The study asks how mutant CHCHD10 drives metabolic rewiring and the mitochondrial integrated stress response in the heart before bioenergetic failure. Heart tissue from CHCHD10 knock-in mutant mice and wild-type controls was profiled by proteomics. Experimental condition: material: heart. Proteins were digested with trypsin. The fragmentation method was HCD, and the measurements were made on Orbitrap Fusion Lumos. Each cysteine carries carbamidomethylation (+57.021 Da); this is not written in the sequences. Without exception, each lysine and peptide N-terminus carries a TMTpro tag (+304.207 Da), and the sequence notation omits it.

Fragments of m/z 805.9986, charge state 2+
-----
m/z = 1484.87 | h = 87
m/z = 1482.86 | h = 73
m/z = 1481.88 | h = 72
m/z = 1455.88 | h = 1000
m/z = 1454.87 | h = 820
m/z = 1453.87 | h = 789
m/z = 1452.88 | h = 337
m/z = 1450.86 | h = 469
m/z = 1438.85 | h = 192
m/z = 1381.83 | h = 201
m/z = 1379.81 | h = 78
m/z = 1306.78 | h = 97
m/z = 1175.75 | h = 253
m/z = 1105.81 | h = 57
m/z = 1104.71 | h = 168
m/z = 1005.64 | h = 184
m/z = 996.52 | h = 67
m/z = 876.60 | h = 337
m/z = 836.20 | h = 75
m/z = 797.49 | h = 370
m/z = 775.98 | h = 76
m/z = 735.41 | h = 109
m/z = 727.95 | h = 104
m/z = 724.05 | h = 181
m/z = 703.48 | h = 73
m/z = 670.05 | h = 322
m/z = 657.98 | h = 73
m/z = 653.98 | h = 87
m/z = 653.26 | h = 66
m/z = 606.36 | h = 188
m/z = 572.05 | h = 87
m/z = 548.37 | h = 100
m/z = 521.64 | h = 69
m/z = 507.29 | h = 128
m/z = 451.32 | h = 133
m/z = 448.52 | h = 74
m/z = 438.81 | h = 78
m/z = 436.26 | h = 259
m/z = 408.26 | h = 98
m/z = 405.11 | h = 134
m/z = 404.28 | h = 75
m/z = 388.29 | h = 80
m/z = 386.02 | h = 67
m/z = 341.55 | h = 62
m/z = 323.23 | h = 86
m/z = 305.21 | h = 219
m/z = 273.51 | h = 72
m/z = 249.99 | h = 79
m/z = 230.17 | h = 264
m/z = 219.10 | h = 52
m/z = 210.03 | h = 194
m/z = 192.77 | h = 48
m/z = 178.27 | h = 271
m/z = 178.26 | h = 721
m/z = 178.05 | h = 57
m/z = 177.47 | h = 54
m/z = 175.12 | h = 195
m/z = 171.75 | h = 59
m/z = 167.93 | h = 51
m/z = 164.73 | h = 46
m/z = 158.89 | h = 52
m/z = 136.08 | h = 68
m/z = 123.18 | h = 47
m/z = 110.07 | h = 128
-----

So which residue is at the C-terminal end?
Arginine, symbol R.

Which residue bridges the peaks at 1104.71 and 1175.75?
The two peaks differ by 71.04; this matches alanine (A), residue mass 71.04.

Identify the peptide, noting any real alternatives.
MAVEGVLKR, secure, 99%

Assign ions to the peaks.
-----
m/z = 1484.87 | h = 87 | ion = none
m/z = 1482.86 | h = 73 | ion = none
m/z = 1481.88 | h = 72 | ion = none
m/z = 1455.88 | h = 1000 | ion = none
m/z = 1454.87 | h = 820 | ion = none
m/z = 1453.87 | h = 789 | ion = none
m/z = 1452.88 | h = 337 | ion = none
m/z = 1450.86 | h = 469 | ion = none
m/z = 1438.85 | h = 192 | ion = none
m/z = 1381.83 | h = 201 | ion = none
m/z = 1379.81 | h = 78 | ion = none
m/z = 1306.78 | h = 97 | ion = none
m/z = 1175.75 | h = 253 | ion = y8+
m/z = 1105.81 | h = 57 | ion = none
m/z = 1104.71 | h = 168 | ion = y7+
m/z = 1005.64 | h = 184 | ion = y6+
m/z = 996.52 | h = 67 | ion = none
m/z = 876.60 | h = 337 | ion = y5+
m/z = 836.20 | h = 75 | ion = none
m/z = 797.49 | h = 370 | ion = precursor-NH3++
m/z = 775.98 | h = 76 | ion = none
m/z = 735.41 | h = 109 | ion = b4+
m/z = 727.95 | h = 104 | ion = none
m/z = 724.05 | h = 181 | ion = none
m/z = 703.48 | h = 73 | ion = y3-NH3+
m/z = 670.05 | h = 322 | ion = none
m/z = 657.98 | h = 73 | ion = none
m/z = 653.98 | h = 87 | ion = none
m/z = 653.26 | h = 66 | ion = none
m/z = 606.36 | h = 188 | ion = b3+
m/z = 572.05 | h = 87 | ion = none
m/z = 548.37 | h = 100 | ion = none
m/z = 521.64 | h = 69 | ion = none
m/z = 507.29 | h = 128 | ion = b2+
m/z = 451.32 | h = 133 | ion = none
m/z = 448.52 | h = 74 | ion = none
m/z = 438.81 | h = 78 | ion = y5++
m/z = 436.26 | h = 259 | ion = b1+
m/z = 408.26 | h = 98 | ion = a1+
m/z = 405.11 | h = 134 | ion = none
m/z = 404.28 | h = 75 | ion = none
m/z = 388.29 | h = 80 | ion = none
m/z = 386.02 | h = 67 | ion = none
m/z = 341.55 | h = 62 | ion = none
m/z = 323.23 | h = 86 | ion = none
m/z = 305.21 | h = 219 | ion = intact tag
m/z = 273.51 | h = 72 | ion = none
m/z = 249.99 | h = 79 | ion = none
m/z = 230.17 | h = 264 | ion = none
m/z = 219.10 | h = 52 | ion = none
m/z = 210.03 | h = 194 | ion = none
m/z = 192.77 | h = 48 | ion = none
m/z = 178.27 | h = 271 | ion = none
m/z = 178.26 | h = 721 | ion = none
m/z = 178.05 | h = 57 | ion = none
m/z = 177.47 | h = 54 | ion = none
m/z = 175.12 | h = 195 | ion = y1+
m/z = 171.75 | h = 59 | ion = none
m/z = 167.93 | h = 51 | ion = none
m/z = 164.73 | h = 46 | ion = none
m/z = 158.89 | h = 52 | ion = none
m/z = 136.08 | h = 68 | ion = none
m/z = 123.18 | h = 47 | ion = none
m/z = 110.07 | h = 128 | ion = none
-----

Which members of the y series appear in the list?
y1, y5, y6, y7 and y8.